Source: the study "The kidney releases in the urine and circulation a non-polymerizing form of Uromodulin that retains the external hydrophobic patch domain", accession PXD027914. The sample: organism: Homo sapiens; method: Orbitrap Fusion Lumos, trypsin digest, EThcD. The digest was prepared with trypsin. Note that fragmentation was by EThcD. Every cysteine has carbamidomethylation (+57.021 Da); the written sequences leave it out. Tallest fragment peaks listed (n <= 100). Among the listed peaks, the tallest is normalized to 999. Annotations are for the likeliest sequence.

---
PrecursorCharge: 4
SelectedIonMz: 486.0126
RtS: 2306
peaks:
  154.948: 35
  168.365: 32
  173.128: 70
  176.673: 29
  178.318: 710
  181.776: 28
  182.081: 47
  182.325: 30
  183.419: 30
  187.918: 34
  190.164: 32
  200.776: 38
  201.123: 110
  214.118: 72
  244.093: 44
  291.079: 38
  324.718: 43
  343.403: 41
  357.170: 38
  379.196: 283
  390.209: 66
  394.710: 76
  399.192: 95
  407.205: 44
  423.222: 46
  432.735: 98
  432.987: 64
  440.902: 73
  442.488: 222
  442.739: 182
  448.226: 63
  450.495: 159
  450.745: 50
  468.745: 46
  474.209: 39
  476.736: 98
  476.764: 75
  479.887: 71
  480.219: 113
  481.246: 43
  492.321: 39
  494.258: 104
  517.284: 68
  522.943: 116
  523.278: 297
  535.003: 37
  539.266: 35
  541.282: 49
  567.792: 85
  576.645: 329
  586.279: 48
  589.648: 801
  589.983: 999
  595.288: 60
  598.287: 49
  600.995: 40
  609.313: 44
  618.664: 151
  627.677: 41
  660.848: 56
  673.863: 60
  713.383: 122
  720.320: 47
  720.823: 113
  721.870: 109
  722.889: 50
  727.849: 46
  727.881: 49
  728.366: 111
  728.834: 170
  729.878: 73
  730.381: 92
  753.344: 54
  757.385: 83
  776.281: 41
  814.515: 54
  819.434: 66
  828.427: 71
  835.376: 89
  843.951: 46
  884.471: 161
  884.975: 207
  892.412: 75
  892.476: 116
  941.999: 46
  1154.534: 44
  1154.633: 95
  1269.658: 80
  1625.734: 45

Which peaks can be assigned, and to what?
y_12^2 = 673.863, y_17^3 = 576.645, y_17^4 = 432.735, y_18^4 = 450.495, z_4 = 517.284, z_6^2 = 394.710, z_7^2 = 423.222, z_9^2 = 494.258, z_10^2 = 567.792, z_19^3 = 618.664, b_3 = 214.118, b_19^3 = 589.648, c_14 = 1154.633, c_15 = 1269.658, c_16^2 = 713.383, c_18^2 = 828.427, c_19^2 = 892.476, AGD internal = 244.093, y_17^4 M+1 = 432.987, y_18^4 M+1 = 450.745, b_19^3 M+1 = 589.983

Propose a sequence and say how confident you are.
AAAPAAAAPVFAAGDRTEKR - highly likely, 95%